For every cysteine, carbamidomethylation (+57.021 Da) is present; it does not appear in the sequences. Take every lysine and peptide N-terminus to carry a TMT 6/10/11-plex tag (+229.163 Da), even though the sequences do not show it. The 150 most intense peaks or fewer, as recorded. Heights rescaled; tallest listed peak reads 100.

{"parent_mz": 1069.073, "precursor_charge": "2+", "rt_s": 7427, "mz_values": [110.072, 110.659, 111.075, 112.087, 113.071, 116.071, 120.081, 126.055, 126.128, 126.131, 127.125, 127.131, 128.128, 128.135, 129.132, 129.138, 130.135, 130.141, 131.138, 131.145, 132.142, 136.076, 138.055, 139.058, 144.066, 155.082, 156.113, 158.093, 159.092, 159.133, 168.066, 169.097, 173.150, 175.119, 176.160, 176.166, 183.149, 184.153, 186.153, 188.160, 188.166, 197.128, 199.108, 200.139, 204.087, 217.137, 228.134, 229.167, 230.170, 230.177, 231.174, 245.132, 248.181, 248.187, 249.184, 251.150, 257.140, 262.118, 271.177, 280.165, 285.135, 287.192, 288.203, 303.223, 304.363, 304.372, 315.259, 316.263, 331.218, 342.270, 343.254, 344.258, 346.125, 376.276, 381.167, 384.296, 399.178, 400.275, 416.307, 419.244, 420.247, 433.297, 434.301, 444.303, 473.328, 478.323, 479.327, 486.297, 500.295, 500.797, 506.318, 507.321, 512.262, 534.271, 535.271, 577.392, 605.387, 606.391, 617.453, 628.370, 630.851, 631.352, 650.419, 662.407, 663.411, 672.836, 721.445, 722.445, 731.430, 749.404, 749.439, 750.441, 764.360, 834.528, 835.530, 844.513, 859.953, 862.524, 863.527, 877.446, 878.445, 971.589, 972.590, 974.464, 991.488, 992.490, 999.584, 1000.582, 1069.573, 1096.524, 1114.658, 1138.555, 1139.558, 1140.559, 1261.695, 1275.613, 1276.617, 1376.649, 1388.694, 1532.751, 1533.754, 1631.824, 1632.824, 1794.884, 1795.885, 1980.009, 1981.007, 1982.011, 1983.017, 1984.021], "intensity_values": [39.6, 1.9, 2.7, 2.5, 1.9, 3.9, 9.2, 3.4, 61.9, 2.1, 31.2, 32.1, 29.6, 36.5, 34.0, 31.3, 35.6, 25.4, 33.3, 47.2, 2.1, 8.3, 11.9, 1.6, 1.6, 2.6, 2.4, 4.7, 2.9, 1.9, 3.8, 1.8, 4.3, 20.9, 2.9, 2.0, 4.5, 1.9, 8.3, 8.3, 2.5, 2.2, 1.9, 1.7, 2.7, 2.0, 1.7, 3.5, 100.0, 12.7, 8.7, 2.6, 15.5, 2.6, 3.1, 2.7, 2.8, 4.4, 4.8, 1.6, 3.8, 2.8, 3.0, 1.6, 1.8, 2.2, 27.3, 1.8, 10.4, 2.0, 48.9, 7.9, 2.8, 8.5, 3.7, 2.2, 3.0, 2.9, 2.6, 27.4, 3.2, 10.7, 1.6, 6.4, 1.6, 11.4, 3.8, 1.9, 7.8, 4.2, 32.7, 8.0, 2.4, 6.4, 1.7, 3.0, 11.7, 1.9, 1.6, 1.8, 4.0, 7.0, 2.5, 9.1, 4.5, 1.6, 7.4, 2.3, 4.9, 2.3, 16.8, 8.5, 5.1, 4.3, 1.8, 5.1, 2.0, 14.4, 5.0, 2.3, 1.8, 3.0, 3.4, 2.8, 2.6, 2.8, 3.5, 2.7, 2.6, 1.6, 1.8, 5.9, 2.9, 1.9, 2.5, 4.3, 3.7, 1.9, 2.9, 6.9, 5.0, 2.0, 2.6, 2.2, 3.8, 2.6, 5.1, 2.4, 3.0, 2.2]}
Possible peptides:
  LYVGSLHFNITEDMLR	0.99
Mods: only the fixed ones | Elemental formula: C94[13C]4H154N23[15N]O27S | Calculated monoisotopic mass: 2136.1241 Da | Cleavages seen: 14 of 15 | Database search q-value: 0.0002 | Precursor neutral mass: 2136.131 Da
Ion assignments: 230.170 = whole tag | 126.128 = reporter | 343.254 = b1 | 131.145 = reporter | 110.072 = immonium H | 128.135 = reporter | 130.135 = reporter | 129.132 = reporter | 131.138 = reporter | 506.318 = b2 | 127.131 = reporter | 129.138 = reporter | 127.125 = reporter | 128.128 = reporter | 419.244 = y3 | 315.259 = a1 | 130.141 = reporter | 175.119 = y1 | 749.439 = b5 | 862.524 = b6 | 605.387 = b3 | 478.323 = a2 | 120.081 = immonium F | 662.407 = b4 | 231.174 = whole tag isotope | 750.441 = b5 isotope | 136.076 = immonium Y | 507.321 = b2 isotope | 344.258 = b1 isotope | 721.445 = a5 | 1532.751 = y13 | 534.271 = y4 | 1138.555 = y9 | 844.513 = b6-H2O | 764.360 = y6 | 1533.754 = y13 isotope | 863.527 = b6 isotope | 731.430 = b5-H2O | 271.177 = y2-NH3 | 158.093 = y1-NH3 | 663.411 = b4 isotope | 262.118 = internal-FN | 1275.613 = y10 | 834.528 = a6 | 630.851 = b9++ | 1795.885 = y15 isotope | 285.135 = internal-HF | 479.327 = a2 isotope | 1276.617 = y10 isotope | 999.584 = b7 | 972.590 = a7 isotope | 420.247 = y3 isotope | 971.589 = a7 | 399.178 = internal-HFN | 577.392 = a3 | 288.203 = y2 | 1139.558 = y9 isotope | 1388.694 = y11 | 992.490 = y8 isotope | 346.125 = internal-TED | 257.140 = internal-HF-CO | 974.464 = y8-NH3 | 111.075 = immonium H isotope | 251.150 = internal-LH | 1000.582 = b7 isotope | 1632.824 = y14 isotope | 991.488 = y8 | 245.132 = internal-ML | 112.087 = immonium R-NH3 | 512.262 = internal-LHFN | 877.446 = y7 | 722.445 = a5 isotope | 1794.884 = y15 | 132.142 = reporter isotope | 126.131 = reporter | 859.953 = b13++ | 1631.824 = y14 | 217.137 = internal-ML-CO | 606.391 = b3 isotope | 1140.559 = y9 2nd isotope | 316.263 = a1 isotope | 835.530 = a6 isotope | 878.445 = y7 isotope | 535.271 = y4 isotope | 228.134 = internal-NI | 200.139 = internal-NI-CO

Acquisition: Sampled organism(s): Homo sapiens. For digestion, trypsin was used. Instrument: Q Exactive HF, HCD.